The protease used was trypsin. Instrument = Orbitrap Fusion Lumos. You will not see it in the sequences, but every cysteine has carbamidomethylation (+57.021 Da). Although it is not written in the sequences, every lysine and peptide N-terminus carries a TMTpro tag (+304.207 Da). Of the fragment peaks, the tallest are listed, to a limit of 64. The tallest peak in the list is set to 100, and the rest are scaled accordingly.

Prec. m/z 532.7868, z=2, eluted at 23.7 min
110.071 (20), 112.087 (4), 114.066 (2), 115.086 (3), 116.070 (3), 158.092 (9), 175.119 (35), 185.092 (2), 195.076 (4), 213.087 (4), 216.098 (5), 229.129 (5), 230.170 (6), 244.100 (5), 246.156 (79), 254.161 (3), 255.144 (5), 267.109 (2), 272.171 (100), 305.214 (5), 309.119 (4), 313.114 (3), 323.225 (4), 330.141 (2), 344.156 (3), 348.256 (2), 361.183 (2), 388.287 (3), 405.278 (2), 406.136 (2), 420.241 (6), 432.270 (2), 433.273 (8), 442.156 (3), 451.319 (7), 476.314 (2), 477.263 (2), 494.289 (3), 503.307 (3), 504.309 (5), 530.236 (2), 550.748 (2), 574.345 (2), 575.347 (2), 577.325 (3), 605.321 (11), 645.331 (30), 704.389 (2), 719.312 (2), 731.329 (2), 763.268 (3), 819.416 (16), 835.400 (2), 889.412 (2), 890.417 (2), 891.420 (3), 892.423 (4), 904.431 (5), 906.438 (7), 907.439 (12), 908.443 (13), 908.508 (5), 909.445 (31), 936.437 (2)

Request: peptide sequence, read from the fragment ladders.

At charge 2+, a precursor m/z of 532.7868 gives a neutral mass of 1063.559 Da.

From a start of water plus a proton (19.018), the y ions read from the C-terminal end:
y1 175.119: +156.101 = R
y2 246.156: +71.037 = A
y3 361.183: +115.027 = D
y ion 645.331: +284.148 = a gap consistent with Q + R
From the last y ion up to MH+: 419.24 = D with the terminal +304.21

b series, read from the N-terminus, starting from a proton (1.007):
b1 420.241: +419.234 = D with the terminal +304.21
b2 477.263: +57.022 = G
b3 605.321: +128.058 = Q
b4 704.389: +99.068 = V
b5 819.416: +115.027 = D
MH+ minus water minus the last b ion: 227.14 = a gap consistent with A + R, or L/I + N, or Q + V

The assignment is DGQVDAR, and calculation gives its mass as 1063.558 Da.

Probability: 99%
Peaks accounted for: y1 = 175.119; y2 = 246.156; y3 = 361.183; y6 = 645.331; b1 = 420.241; b2 = 477.263; b3 = 605.321; b4 = 704.389; b5 = 819.416; y1-NH3 = 158.092; y2-NH3 = 229.129; y3-NH3 = 344.156; a3 = 577.325; imm. R-NH3 = 112.087; whole tag = 305.214